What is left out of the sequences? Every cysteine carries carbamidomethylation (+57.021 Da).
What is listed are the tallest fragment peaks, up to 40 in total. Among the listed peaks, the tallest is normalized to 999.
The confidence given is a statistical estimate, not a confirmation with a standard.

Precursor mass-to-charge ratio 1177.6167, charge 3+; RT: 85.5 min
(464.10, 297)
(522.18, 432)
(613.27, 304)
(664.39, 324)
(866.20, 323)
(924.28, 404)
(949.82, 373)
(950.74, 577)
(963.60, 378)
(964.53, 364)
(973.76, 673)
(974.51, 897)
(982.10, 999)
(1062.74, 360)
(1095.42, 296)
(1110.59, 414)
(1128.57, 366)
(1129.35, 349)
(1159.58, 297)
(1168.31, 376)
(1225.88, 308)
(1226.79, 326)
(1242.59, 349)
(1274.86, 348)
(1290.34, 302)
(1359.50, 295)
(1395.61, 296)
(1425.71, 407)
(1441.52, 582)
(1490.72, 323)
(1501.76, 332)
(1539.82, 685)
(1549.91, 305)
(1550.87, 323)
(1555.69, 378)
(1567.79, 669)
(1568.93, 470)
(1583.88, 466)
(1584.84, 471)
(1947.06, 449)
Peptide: PSM[Oxidation]PSRPFVPLAVTSPPTLLTVDSVTDTTVTMR selected as M+1
Match confidence: 20%
Also possible: ADQ[Ammonia-loss]VDTQQLMRVYGALM[Oxidation]WSLGKVINTPEVLR, probability 15%; ADQ[Ammonia-loss]VDTQQLM[Oxidation]RVYGALMWSLGKVINTPEVLR, probability 10%; ADQVDTQ[Ammonia-loss]QLM[Oxidation]RVYGALMWSLGKVINTPEVLR, probability 10%
Measured neutral mass: 3529.828 Da (M+1 peak)
Interpreted peaks (best match):
- y10, 1110.59
- y13, 1425.71
- y18, 1947.06
- y18^2, 974.51
- b13, 1395.61
- b15, 1583.88
- b11^2 or y11^2, 613.27
- b21-17^2 or b10-17, 1095.42
- b15 iso1, 1584.84

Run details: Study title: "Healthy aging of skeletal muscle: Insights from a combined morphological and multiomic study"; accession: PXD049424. Origin (species): Homo sapiens. Conditions of this sample: material: skeletal muscle biopsy; clinical group: healthy (no neuromuscular disorder); extract: whole tissue protein lysate, tryptic digest. Proteins were cut into peptides with trypsin. Fragment spectra were generated by HCD and measured on Orbitrap Fusion Lumos. The fragment scans are low resolution (about ±0.5 m/z).